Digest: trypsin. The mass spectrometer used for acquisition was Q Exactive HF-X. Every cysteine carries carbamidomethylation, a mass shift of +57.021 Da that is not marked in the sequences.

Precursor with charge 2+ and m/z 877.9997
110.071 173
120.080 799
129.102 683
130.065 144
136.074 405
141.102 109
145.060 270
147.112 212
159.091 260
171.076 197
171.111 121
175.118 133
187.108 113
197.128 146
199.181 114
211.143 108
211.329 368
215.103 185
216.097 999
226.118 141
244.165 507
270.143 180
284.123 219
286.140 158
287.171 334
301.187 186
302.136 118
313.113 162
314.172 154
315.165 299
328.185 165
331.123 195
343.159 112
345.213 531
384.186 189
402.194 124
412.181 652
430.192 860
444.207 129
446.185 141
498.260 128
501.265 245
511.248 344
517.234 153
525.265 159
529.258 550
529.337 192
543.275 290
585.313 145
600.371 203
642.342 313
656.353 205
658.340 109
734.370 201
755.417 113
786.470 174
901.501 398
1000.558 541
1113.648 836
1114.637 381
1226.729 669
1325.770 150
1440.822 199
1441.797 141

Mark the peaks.
y1 +K 147.112; y2 +P 244.165; y3 +T 345.213; y5 +AL 529.337; y6 +A 600.371; y8 +SV 786.470; y9 +D 901.501; y10 +V 1000.558; y11 +I 1113.648; y12 +I 1226.729; y14 +DV 1440.822; b2 +SG 145.060; b3 +A 216.097; b4 +V 315.165; b5 +D 430.192; b6 +V 529.258; b7 +I 642.342; b8 +I 755.417; y1-H2O 129.102; y3-NH3 328.185; b5-H2O 412.181; b6-H2O 511.248; a4 287.171; a5 402.194; a6 501.265; internal AV 171.111; internal SV 187.108; internal VD 215.103; internal VDS-H2O 284.123; internal AVD 286.140; internal VDS 302.136; internal VDV 314.172; internal GAVD 343.159

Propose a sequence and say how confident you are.
SGAVDVIIVDSVAALTPK
Certainty: confident
Runners-up: none